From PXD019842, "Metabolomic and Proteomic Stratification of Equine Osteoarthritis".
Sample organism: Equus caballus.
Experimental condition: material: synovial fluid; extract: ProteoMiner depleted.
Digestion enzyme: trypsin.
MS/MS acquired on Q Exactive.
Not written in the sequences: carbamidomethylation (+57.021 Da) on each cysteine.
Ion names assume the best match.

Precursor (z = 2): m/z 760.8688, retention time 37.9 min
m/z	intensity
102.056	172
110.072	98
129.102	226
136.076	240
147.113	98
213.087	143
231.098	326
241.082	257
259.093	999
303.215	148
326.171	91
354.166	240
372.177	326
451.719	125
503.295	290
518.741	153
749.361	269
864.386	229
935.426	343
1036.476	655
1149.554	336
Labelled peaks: 147.11 (y1) | 303.22 (y2) | 503.30 (y4) | 749.36 (y6) | 864.39 (y7) | 935.43 (y8) | 1036.48 (y9) | 518.74 (y9++) | 1149.55 (y10) | 259.09 (b2) | 372.18 (b3) | 129.10 (y1-H2O) | 241.08 (b2-H2O) | 354.17 (b3-H2O) | 102.06 (a1) | 231.10 (a2)
Proposed peptides: {"EEILTADMDAERK": "99%"}
Mods: none | Monoisotopic mass: 1519.7188 Da | Error: +2.8 ppm | Share of listed intensity explained: 88% | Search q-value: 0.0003